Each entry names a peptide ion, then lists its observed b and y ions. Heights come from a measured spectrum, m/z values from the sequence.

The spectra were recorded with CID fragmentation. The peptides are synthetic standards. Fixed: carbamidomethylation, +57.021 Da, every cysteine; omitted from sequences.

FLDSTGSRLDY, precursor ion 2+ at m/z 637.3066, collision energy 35
182.081 3 y1
261.160 17 b2
297.108 12 y2
327.166 1 y5++
376.187 19 b3
406.201 1 y7++
410.192 4 y3
432.714 4 b8++
463.219 6 b4
489.256 3 b9++
507.230 1 y9++
546.770 100 b10++
564.266 12 b5
566.293 7 y4
621.288 7 b6
653.325 10 y5
708.320 2 b7
710.347 44 y6
811.394 18 y7
864.421 12 b8
898.427 22 y8
977.505 28 b9
1013.453 60 y9
1092.532 17 b10
1126.537 2 y10

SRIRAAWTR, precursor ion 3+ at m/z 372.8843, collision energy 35
175.119 40 y1
179.116 1 b3++
231.627 5 y3++
244.140 23 b2
257.166 49 b4++
267.145 2 y4++
276.167 40 y2
292.685 8 b5++
328.204 25 b6++
357.224 19 b3
380.714 14 y6++
421.243 21 b7++
437.256 100 y7++
462.246 97 y3
471.767 51 b8++
513.326 1 b4
515.307 3 y8++
533.283 30 y4
584.363 1 b5
604.320 32 y5
655.400 2 b6
760.421 1 y6
841.479 1 b7

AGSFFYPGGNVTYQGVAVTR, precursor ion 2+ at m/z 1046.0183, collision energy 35
363.166 1 b4
375.235 1 y3
446.272 5 y4
510.235 2 b5
545.341 1 y5
547.304 1 y10++
602.362 7 y6
604.325 1 y11++
661.347 1 y13++
673.298 12 b6
709.873 11 y14++
730.421 5 y7
770.351 1 b7
827.372 1 b8
864.939 3 y16++
884.394 1 b9
893.484 5 y8
938.473 2 y17++
981.989 2 y18++
994.532 11 y9
998.437 2 b10
1010.500 1 y19++
1093.600 4 y10
1097.505 4 b11
1198.553 1 b12
1207.643 4 y11
1264.664 3 y12
1321.686 4 y13
1361.616 2 b13
1418.739 100 y14
1489.675 4 b14
1546.696 1 b15
1581.802 11 y15
1645.765 5 b16
1716.802 3 b17
1728.870 2 y16
1815.870 3 b18
1916.918 1 b19

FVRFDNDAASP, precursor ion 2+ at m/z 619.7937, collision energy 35
203.103 11 y2
247.144 1 b2
274.140 1 y3
333.174 1 b5++
345.177 1 y4
403.245 3 b3
447.709 1 b7++
460.204 1 y5
483.227 1 b8++
496.725 1 y9++
518.746 7 b9++
546.259 1 y10++
550.314 1 b4
562.262 100 b10++
574.247 2 y6
665.341 2 b5
689.274 1 y7
779.383 1 b6
836.342 3 y8
894.410 2 b7
965.448 6 b8
992.443 2 y9
1036.485 47 b9
1091.512 1 y10
1123.517 92 b10

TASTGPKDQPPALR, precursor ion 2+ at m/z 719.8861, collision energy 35
260.124 1 b3
288.203 1 y2
359.240 1 y3
361.172 1 b4
379.688 1 b8++
418.193 1 b5
443.717 1 b9++
456.293 9 y4
462.767 3 y8++
492.243 1 b10++
511.293 13 y9++
515.246 1 b6
539.804 15 y10++
540.770 6 b11++
553.346 63 y5
576.288 1 b12++
590.328 26 y11++
632.830 1 b13++
633.844 56 y12++
643.341 4 b7
669.362 7 y13++
681.404 100 y6
758.368 58 b8
796.431 26 y7
886.427 20 b9
924.526 3 y8
983.479 2 b10
1021.579 25 y9
1078.600 17 y10
1080.532 1 b11
1151.569 2 b12
1179.648 3 y11
1264.653 4 b13
1266.680 4 y12

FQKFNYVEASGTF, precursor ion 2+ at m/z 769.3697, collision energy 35
267.134 7 y2
276.134 12 b2
324.155 4 y3
404.229 7 b3
411.187 10 y4
464.240 17 b7++
482.225 22 y5
528.761 2 b8++
551.298 15 b4
564.280 5 b9++
607.796 8 b10++
611.267 55 y6
636.306 5 b11++
665.341 28 b5
686.830 61 b12++
695.836 5 y12++
710.336 43 y7
828.404 49 b6
873.399 18 y8
927.472 100 b7
987.442 10 y9
1056.515 57 b8
1127.552 51 b9
1134.510 14 y10
1214.584 25 b10
1262.605 24 y11
1271.605 15 b11
1372.653 1 b12

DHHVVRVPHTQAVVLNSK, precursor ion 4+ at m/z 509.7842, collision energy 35
147.113 1 y1
231.140 2 y4++
234.145 2 y2
245.114 37 b4++
253.093 18 b2
280.674 3 y5++
314.175 1 b8+++
330.208 5 y6++
348.188 8 y3
359.862 2 b9+++
365.727 1 y7++
366.208 1 y10+++
390.152 2 b3
393.544 6 b10+++
398.559 1 y11+++
422.233 7 b7++
429.756 1 y8++
431.582 3 y12+++
436.230 21 b11+++
459.909 35 b12+++
461.272 27 y4
480.280 24 y9++
483.616 30 y13+++
489.220 11 b4
492.932 24 b13+++
516.639 3 y14+++
525.955 6 b14+++
539.289 22 b9++
549.662 7 y15+++
560.340 100 y5
563.650 8 b15+++
588.289 5 b5
589.812 35 b10++
597.336 8 y11++
601.664 4 b16+++
630.675 13 b17+++
641.034 4 y17+++
646.870 3 y12++
653.842 7 b11++
659.409 22 y6
689.360 24 b12++
724.920 2 y13++
730.446 46 y7
738.895 17 b13++
744.390 2 b6
774.454 2 y14++
788.429 7 b14++
823.989 3 y15++
843.458 2 b7
844.971 2 b15++
858.504 2 y8
940.511 1 b8
959.552 1 y9
961.048 1 y17++
1077.570 1 b9

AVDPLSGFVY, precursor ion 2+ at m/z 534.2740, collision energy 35
171.113 3 b2
182.081 44 y1
281.150 17 y2
286.140 9 b3
383.193 1 b4
428.218 7 y3
485.239 24 y4
496.277 34 b5
572.271 40 y5
583.309 25 b6
640.330 5 b7
685.356 1 y6
782.408 19 y7
787.398 27 b8
886.467 100 b9
897.435 5 y8

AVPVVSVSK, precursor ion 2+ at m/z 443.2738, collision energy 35
147.113 1 y1
171.113 4 b2
234.145 1 y2
268.166 1 b3
333.213 1 y3
358.221 100 y7++
367.234 1 b4
420.245 1 y4
466.302 1 b5
519.314 1 y5
553.334 1 b6
618.382 1 y6
652.403 1 b7
715.435 20 y7
739.435 1 b8
814.503 1 y8

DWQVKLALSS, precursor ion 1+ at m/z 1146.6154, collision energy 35
377.203 1 y4
430.172 20 b3
490.287 1 y5
529.241 31 b4
618.382 11 y6
657.336 5 b5
717.451 6 y7
770.420 38 b6
841.457 51 b7
845.509 3 y8
954.541 100 b8
1031.588 25 y9
1041.573 94 b9

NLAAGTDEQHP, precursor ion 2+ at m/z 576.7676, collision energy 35
228.134 49 b2
253.130 2 y2
299.171 54 b3
313.132 1 y5++
370.208 32 b4
381.188 3 y3
392.167 1 y7++
427.230 5 b5
463.204 15 y9++
510.231 15 y4
519.236 5 b10++
519.746 8 y10++
528.278 8 b6
625.258 16 y5
643.305 4 b7
726.305 16 y6
772.347 2 b8
783.327 100 y7
854.364 99 y8
900.406 3 b9
925.401 97 y9
1037.465 5 b10
1038.485 2 y10

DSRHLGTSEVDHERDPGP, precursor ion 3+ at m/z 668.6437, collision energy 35
248.617 3 b4++
270.145 21 y3
271.140 4 y5++
359.167 5 b3
384.193 4 b7++
385.172 9 y4
404.191 21 y7++
427.709 2 b8++
461.704 5 y8++
492.231 21 b9++
496.226 16 b4
511.239 8 y9++
541.273 30 y5
541.765 5 b10++
599.278 27 b11++
609.310 16 b5
619.276 10 y11++
698.310 11 y13++
732.329 11 b13++
754.852 6 y14++
767.379 4 b7
807.374 29 y7
810.380 27 b14++
823.382 6 y15++
867.893 100 b15++
901.432 1 y16++
916.420 2 b16++
922.401 23 y8
944.930 29 b17++
944.948 29 y17++
983.454 9 b9
1021.470 7 y9
1082.522 7 b10
1197.549 24 b11
1237.544 4 y11